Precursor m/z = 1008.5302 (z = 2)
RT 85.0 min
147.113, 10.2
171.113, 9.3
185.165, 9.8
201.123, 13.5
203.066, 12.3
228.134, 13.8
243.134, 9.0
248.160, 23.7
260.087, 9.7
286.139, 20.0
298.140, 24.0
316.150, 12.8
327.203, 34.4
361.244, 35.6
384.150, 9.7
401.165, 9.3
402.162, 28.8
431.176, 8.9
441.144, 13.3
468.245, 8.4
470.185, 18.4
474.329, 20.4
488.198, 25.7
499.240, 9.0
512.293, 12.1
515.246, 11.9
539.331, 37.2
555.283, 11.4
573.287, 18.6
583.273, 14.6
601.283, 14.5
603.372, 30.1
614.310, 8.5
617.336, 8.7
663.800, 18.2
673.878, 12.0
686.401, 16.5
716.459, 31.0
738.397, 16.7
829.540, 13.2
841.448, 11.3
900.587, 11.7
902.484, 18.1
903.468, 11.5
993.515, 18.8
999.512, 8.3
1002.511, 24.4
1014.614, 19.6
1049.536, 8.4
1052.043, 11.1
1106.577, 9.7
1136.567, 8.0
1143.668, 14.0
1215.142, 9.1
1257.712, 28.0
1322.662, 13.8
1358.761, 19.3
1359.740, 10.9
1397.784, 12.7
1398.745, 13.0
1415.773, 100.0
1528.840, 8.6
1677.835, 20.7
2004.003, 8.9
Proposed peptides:
* DSLDGLGTNENAIIEILTK (confident)
Modifications: none; Formula: C86H146N22O33; Backbone bonds with an ion: 16 of 18; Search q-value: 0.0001; Source protein: Annexin (PSYICH_LOCUS1596, A0A9P0CGE6); Protein positions: 22-40; Order taken from the database: D1-S2, N11-A12
Annotation:
147.113, 10.2 [y1]
171.113, 9.3 [int(GL)]
185.165, 9.8 [?]
201.123, 13.5 [int(SL)]
203.066, 12.3 [b2]
228.134, 13.8 [int(GLG)]
243.134, 9.0 [int(IE)]
248.160, 23.7 [y2]
260.087, 9.7 [?]
286.139, 20.0 [int(LDG)]
298.140, 24.0 [b3-H2O]
316.150, 12.8 [b3]
327.203, 34.4 [?]
361.244, 35.6 [y3]
384.150, 9.7 [?]
401.165, 9.3 [?]
402.162, 28.8 [int(GTNE)]
431.176, 8.9 [b4]
441.144, 13.3 [?]
468.245, 8.4 [?]
470.185, 18.4 [b5-H2O]
474.329, 20.4 [y4]
488.198, 25.7 [b5]
499.240, 9.0 [?]
512.293, 12.1 [?]
515.246, 11.9 [?]
539.331, 37.2 [?]
555.283, 11.4 [?]
573.287, 18.6 [a6]
583.273, 14.6 [b6-H2O]
601.283, 14.5 [b6]
603.372, 30.1 [y5]
614.310, 8.5 [?]
617.336, 8.7 [?]
663.800, 18.2 [?]
673.878, 12.0 [?]
686.401, 16.5 [?]
716.459, 31.0 [y6]
738.397, 16.7 [?]
829.540, 13.2 [y7]
841.448, 11.3 [?]
900.587, 11.7 [?]
902.484, 18.1 [?]
903.468, 11.5 [?]
993.515, 18.8 [?]
999.512, 8.3 [p-H2O^2]
1002.511, 24.4 [?]
1014.614, 19.6 [y9]
1049.536, 8.4 [?]
1052.043, 11.1 [?]
1106.577, 9.7 [?]
1136.567, 8.0 [?]
1143.668, 14.0 [y10]
1215.142, 9.1 [?]
1257.712, 28.0 [y11]
1322.662, 13.8 [?]
1358.761, 19.3 [y12]
1359.740, 10.9 [?]
1397.784, 12.7 [?]
1398.745, 13.0 [y13-NH3]
1415.773, 100.0 [y13]
1528.840, 8.6 [y14]
1677.835, 20.7 [?]
2004.003, 8.9 [?]

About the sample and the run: Source species: Psylliodes chrysocephalus. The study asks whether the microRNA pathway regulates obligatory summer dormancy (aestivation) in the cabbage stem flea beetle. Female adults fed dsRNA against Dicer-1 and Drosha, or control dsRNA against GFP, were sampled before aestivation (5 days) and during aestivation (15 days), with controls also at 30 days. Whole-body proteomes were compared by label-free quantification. Sample details: material: whole body, adult females (pool of 4). Peptides were generated by digestion with trypsin. Setup: Q Exactive, HCD.